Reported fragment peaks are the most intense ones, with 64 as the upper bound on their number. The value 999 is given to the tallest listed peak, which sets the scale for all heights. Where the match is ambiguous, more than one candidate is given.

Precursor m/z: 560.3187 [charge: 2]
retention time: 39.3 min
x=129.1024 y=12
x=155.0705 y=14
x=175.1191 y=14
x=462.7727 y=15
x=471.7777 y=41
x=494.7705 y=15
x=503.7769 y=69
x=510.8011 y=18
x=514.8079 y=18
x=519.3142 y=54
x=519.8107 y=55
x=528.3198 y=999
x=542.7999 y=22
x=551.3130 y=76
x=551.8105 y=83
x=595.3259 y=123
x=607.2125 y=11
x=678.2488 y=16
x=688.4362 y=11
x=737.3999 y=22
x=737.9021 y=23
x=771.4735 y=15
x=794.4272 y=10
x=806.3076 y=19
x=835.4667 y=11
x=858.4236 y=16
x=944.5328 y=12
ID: QRM[Oxidation]STRVLL - 0.90
Modifications: oxidation on M3; Molecular formula: C46H86N16O14S; Precursor error: -0.1 ppm; Matched intensity: 68%; Bonds covered: 3 of 8; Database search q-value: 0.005; Protein's organism: Homo sapiens; Precursor neutral mass: 1118.623 Da; Order not fixed by the main ion series: Q1-R2, S4-L8
Fragment assignments:
m/z 688.4362: y6
m/z 835.4667: y7
m/z 494.7705: b8 2+
m/z 771.4735: y7-CH4SO
m/z 858.4236: b7-NH3
m/z 528.3198: p-CH4SO 2+
m/z 551.3130: p-H2O 2+
m/z 551.8105: p-NH3 2+

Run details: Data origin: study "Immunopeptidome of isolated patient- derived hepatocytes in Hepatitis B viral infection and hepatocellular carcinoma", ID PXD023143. The sample was taken from Homo sapiens. Experimental condition: extract: HLA-I bound peptides (immunoprecipitation). Protease digestion: not performed. Acquisition details: instrument Orbitrap Fusion Lumos, fragmentation HCD.